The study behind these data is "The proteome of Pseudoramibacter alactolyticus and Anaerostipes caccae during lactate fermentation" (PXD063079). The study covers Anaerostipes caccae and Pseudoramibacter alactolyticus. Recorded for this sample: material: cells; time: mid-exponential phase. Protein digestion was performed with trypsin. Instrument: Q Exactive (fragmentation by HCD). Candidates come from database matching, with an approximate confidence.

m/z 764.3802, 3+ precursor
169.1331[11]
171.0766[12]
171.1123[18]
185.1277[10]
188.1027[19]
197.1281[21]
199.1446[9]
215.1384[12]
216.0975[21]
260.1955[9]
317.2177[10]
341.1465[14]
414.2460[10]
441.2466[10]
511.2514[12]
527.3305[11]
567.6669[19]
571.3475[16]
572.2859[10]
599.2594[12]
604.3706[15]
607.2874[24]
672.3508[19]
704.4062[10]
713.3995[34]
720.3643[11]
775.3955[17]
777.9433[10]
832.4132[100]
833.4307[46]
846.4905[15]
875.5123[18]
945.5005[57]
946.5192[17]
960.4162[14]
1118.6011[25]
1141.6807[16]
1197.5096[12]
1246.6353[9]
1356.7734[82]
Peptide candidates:
1) AVAQAMADSDATTIIGGGDSAAAVK	0.90
Theoretical neutral mass: 2290.1111 Da
Bond coverage: 8 of 24
Protein: Phosphoglycerate kinase (pgk, E6MEK8)
Location: 335-359
Species: Pseudoramibacter alactolyticus
Precursor neutral mass: 2290.119 Da
Assignments: 832.4132 is y10, 945.5005 is y11, 171.1123 is b2, 775.3955 is y9, 960.4162 is b10, 441.2466 is b5, 317.2177 is y3, 572.2859 is b6